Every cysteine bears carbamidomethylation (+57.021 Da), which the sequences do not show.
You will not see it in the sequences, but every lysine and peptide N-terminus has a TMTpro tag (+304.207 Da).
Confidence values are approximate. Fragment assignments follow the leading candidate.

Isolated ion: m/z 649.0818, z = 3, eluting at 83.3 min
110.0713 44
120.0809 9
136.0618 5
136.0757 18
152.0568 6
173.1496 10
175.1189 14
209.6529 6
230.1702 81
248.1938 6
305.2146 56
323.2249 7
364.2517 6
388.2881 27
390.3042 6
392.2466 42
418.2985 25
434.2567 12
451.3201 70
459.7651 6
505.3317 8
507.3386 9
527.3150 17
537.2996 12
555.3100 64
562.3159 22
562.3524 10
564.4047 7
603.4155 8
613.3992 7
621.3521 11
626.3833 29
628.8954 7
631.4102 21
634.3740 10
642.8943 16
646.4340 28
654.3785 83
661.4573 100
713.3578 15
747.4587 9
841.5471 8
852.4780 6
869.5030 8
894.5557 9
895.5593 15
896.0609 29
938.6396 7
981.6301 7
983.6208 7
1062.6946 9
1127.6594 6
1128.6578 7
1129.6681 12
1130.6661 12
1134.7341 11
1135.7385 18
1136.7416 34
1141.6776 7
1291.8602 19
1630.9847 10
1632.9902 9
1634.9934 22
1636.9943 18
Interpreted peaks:
* 451.32 = y1 +K
* 564.40 = y2 +I
* 661.46 = y3 +P
* 1291.86 = y6 +PTK
* 646.43 = y6^2
* 392.25 = b1 +S
* 555.31 = b2 +Y
* 654.38 = b3 +V
* 852.48 = b5 +PT
* 642.89 = b6^2 +K
* 537.30 = b2-H2O
* 364.25 = a1
* 527.32 = a2
* 626.38 = a3
* 613.40 = int. PTK-H2O
* 631.41 = int. PTK
* 841.55 = int. PTKPI
* 136.08 = imm. Y
* 305.21 = intact tag
Peptide candidates:
1. SYVPTKPIK - secure
PTMs: only the fixed ones
Cleavages seen: 7 of 8
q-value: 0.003
Protein: Filamin-C (FLNC, Q14315)
Location: 729-737
Species: Homo sapiens
Termini: one end was not made by the enzyme

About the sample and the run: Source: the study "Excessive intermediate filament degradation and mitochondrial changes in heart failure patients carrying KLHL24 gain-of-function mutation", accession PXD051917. Sample: Homo sapiens. Protease: trypsin. Acquired on Orbitrap Exploris 480 with HCD.